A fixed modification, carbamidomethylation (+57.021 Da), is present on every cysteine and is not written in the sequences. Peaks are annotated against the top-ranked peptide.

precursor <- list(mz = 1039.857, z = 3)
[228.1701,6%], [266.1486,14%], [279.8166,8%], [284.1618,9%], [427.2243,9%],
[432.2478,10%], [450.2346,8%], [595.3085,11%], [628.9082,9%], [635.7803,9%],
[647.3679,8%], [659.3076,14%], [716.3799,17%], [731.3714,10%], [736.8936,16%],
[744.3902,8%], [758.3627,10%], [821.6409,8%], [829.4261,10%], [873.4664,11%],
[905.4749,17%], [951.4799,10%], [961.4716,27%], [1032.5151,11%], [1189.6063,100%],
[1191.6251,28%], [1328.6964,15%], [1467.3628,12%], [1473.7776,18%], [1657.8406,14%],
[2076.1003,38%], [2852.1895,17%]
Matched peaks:
432.2478 → y4
647.3679 → y6
1189.6063 → y12
595.3085 → y12²⁺
736.8936 → y15²⁺
951.4799 → y20²⁺
427.2243 → b4
961.4716 → b9
1032.5151 → b10
659.3076 → b6-H2O
284.1618 → internal SPV
Call: [Acetyl]-TSPVSYANVAAIGTSPSPSVPAASSESKPTSK [probable]
Molecular formula: C134H217N35O50 | Share of listed intensity explained: 44% | Backbone bonds with an ion: 8 of 31 | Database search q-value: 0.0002 | Protein: Uncharacterized protein (CAALFM_C703270WA, A0A1D8PRA6) | Residues: 2-33

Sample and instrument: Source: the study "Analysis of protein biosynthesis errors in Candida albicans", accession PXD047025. Sample organism: Candida albicans. Conditions of this sample: strain: T0; genotype: wild type; material: cells; medium: YPD; time: exponential phase (OD 1.0-1.5). Proteolytic enzyme: trypsin. Source instrument: Q Exactive.